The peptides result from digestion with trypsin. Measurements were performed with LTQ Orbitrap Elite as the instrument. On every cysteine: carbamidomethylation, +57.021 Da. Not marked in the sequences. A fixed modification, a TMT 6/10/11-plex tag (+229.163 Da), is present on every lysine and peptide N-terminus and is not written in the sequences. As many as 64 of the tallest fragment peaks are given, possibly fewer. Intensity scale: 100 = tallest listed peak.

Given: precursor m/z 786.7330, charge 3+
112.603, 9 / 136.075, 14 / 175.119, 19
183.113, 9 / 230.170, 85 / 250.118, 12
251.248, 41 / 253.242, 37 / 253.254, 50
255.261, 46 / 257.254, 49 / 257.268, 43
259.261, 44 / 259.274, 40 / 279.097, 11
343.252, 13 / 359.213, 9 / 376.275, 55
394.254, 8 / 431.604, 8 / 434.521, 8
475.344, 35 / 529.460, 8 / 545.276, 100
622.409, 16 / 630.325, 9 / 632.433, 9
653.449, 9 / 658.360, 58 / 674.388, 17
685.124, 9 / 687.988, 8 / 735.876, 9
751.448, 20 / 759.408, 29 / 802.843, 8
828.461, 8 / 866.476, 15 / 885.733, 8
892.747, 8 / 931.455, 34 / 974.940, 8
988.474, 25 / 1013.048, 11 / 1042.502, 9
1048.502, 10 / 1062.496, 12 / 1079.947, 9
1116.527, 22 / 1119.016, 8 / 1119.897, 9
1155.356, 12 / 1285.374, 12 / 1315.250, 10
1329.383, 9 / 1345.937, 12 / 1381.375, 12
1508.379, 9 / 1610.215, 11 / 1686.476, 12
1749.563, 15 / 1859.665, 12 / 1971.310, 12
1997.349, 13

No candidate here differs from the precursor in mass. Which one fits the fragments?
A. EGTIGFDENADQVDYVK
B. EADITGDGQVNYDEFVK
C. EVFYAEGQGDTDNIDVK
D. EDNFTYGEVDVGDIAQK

EADITGDGQVNYDEFVK (B). Matched b and y fragment ions: 3 for A, 12 for B, 3 for C and 2 for D.

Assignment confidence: 99%
What each peak is:
376.275: y(1)
475.344: y(2)
622.409: y(3)
751.448: y(4)
866.476: y(5)
359.213: b(1)
545.276: b(3)
658.360: b(4)
759.408: b(5)
931.455: b(7)
988.474: b(8)
1116.527: b(9)
136.075: imm. Y
230.170: cleaved tag